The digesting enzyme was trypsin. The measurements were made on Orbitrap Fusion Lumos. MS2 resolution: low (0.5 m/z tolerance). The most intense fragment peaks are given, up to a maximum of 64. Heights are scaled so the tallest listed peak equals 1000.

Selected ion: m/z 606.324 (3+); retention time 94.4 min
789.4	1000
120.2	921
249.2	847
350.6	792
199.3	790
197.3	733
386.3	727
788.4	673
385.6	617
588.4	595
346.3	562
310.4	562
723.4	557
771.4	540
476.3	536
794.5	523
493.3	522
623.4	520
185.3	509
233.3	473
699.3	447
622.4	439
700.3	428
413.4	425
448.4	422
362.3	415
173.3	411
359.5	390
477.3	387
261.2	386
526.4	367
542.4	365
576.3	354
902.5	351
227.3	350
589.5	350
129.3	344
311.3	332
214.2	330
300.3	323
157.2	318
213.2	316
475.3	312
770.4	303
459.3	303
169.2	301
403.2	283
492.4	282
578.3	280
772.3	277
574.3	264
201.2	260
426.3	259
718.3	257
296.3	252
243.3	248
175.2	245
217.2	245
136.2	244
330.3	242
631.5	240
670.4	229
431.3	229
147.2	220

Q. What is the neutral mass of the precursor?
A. 1815.950 Da, which is the difference m/z − 1.00728 multiplied by 3.

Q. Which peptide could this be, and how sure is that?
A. LIADILPDTAAFQWSR, 99%

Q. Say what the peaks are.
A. 120.2 = immonium F, 175.2 = y1, 199.3 = a2, 227.3 = b2, 413.4 = b4, 426.3 = b8++, 431.3 = y3-NH3, 448.4 = y3, 526.4 = b5, 576.3 = y4, 723.4 = y5, 794.5 = y6

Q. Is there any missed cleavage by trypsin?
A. No site was missed.

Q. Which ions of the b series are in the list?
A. b2, b4, b5 and b8.

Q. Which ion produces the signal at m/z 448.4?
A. m/z 448.4 represents y3, namely the last 3 residues (WSR), charge 1+.

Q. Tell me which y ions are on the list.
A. y1, y3, y4, y5 and y6.